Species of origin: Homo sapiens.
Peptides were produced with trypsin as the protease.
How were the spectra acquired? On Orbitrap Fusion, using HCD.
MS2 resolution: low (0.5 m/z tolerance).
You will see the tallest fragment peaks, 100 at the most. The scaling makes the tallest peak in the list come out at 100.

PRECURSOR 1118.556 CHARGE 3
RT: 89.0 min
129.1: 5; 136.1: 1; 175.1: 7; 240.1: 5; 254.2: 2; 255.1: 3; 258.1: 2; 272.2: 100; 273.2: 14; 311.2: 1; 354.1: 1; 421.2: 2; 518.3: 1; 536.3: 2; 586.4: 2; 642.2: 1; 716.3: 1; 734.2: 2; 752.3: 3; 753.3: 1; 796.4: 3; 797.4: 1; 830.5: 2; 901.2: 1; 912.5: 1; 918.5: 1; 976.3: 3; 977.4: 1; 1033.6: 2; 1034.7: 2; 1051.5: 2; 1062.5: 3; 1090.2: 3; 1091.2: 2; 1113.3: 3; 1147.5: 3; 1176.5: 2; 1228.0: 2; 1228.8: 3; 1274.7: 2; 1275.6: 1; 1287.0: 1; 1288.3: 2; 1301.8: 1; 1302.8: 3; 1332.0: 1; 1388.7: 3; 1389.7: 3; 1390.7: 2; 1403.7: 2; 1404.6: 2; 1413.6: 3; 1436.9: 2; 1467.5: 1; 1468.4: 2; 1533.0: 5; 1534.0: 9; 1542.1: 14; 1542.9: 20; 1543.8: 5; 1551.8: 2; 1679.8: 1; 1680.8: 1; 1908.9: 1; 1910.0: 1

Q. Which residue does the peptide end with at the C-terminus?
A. It is arginine (R).

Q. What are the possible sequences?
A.
1. EKYDTDFYILDKYPLAVRPFYTMPDPR [99%]

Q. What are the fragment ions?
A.
- y2+, 272.2
- b25++, 1542.1
- y1+, 175.1
- b2-H2O+, 240.1
- y18++, 1090.2
- y2-NH3+, 255.1
- a9+, 1147.5
- y16++, 976.3
- b6+, 752.3
- b8+, 1062.5
- y17++, 1033.6
- b3+, 421.2
- b4+, 536.3
- y14++, 830.5
- b6+ isotope, 753.3